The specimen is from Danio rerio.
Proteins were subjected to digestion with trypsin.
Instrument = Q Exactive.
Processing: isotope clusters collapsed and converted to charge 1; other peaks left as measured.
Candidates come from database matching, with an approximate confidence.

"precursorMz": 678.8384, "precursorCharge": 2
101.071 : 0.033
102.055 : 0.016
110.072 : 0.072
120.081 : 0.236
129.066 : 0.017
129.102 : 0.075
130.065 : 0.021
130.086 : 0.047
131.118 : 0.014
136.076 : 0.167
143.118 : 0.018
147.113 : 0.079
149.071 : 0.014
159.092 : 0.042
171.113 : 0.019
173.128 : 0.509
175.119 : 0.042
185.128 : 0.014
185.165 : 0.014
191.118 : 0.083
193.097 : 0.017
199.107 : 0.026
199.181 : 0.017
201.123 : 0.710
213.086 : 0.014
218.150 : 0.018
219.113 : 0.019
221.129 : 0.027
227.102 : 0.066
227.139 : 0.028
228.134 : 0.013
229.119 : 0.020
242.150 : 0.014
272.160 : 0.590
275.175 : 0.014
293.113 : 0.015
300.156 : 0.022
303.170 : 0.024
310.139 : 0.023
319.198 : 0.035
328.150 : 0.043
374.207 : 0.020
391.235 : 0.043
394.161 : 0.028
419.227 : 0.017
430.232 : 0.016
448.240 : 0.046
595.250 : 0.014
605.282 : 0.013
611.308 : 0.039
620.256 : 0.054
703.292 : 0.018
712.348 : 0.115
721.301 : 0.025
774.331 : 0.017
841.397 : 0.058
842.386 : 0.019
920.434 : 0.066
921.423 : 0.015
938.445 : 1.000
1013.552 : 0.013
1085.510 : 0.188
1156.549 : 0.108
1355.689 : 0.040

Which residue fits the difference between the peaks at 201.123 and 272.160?
A gap of 71.037 fits alanine (A), residue mass 71.037.

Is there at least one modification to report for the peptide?
No modification to report.

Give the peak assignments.
147.113 [y1 +K], 218.150 [y2 +A], 319.198 [y3 +T], 448.240 [y4 +E], 611.308 [y5 +Y], 712.348 [y6 +T], 841.397 [y7 +E], 938.445 [y8 +P], 1085.510 [y9 +F], 1156.549 [y10 +A], 201.123 [b2 +SL], 272.160 [b3 +A], 419.227 [b4 +F], 129.102 [y1-H2O], 130.086 [y1-NH3], 430.232 [y4-H2O], 920.434 [y8-H2O], 921.423 [y8-NH3], 173.128 [a2], 391.235 [a4], 185.128 [internal LA], 191.118 [internal AF-CO], 199.107 [internal PE-CO], 219.113 [internal AF], 227.102 [internal PE], 293.113 [internal YE], 310.139 [internal PET-H2O], 328.150 [internal PET], 394.161 [internal ETY], 620.256 [internal PETYE], 721.301 [internal PETYET], 102.055 [Imm-E], 120.081 [Imm-F], 136.076 [Imm-Y]

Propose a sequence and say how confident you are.
SLAFPETYETAK - very strong, 99%

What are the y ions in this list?
y1, y2, y3, y4, y5, y6, y7, y8, y9 and y10.

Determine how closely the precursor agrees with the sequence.
theoretical_mz=678.8377; error=+1.0 ppm.